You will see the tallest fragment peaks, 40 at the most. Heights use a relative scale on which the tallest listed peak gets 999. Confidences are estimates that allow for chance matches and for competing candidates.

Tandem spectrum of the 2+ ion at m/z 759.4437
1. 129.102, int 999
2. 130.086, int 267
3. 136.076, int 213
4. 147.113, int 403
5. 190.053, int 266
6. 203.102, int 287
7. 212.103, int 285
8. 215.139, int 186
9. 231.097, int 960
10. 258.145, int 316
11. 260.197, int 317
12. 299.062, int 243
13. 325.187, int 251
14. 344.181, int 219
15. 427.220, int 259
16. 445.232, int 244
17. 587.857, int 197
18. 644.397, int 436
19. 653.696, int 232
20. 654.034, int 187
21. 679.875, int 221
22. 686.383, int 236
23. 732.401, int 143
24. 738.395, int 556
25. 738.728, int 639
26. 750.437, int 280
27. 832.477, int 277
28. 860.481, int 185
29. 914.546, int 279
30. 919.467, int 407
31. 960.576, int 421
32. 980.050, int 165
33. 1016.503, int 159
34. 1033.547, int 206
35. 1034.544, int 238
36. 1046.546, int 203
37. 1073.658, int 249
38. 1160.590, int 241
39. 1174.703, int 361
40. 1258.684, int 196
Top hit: TEITLKDDLTKLK
Reliability: 99%
Mods: none
Chemical formula: C67H120N16O23
Calculated monoisotopic mass: 1516.8712 Da
Error: +1.1 ppm
Matched intensity: 55%
Bond coverage: 7 of 12
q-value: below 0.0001
From protein: Filamin A-interacting protein 1-like (Filip1l, Q6P6L0)
Location: 480-492
Species: Mus musculus
Neutral mass: 1516.873 Da
What each peak is: 129.102: y1-H2O, 130.086: y1-NH3, 147.113: y1, 203.102: a2, 215.139: int. IT, 231.097: b2, 260.197: y2, 344.181: b3, 427.220: b4-H2O, 445.232: b4, 587.857: y10^2, 644.397: y11^2, 686.383: b12^2, 750.437: parent-H2O^2, 832.477: y7, 960.576: y8, 1073.658: y9, 1174.703: y10, 1258.684: b11

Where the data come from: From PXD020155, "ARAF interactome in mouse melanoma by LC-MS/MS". Species sampled: Mus musculus. Peptides were produced with trypsin as the protease. The measurements used Q Exactive HF-X as the mass spectrometer and HCD for fragmentation.